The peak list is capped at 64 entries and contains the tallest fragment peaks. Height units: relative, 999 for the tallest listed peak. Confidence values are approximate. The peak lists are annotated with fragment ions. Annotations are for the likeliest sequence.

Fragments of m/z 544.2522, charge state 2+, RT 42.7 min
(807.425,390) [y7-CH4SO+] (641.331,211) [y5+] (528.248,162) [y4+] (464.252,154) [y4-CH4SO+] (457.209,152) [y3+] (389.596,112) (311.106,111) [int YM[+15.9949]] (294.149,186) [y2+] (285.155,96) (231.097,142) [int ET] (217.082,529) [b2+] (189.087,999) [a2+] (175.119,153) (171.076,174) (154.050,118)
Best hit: SETEIAYM[+15.9949]K (prob. 99%)
Molecular formula: C46H74N10O18S
Share of listed intensity explained: 82%
Bond coverage: 5 of 8
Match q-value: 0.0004
Protein match: D-2-hydroxyglutarate dehydrogenase (PA0317, Q9I6H4)
Taxon: Pseudomonas aeruginosa
Order taken from the database: S1-E2, T3-E4, M8-K9

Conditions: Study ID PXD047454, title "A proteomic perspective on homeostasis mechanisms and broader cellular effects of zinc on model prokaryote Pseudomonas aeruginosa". Sample origin: Pseudomonas aeruginosa PAO1. Protease used: trypsin. Acquisition instrument: Q Exactive.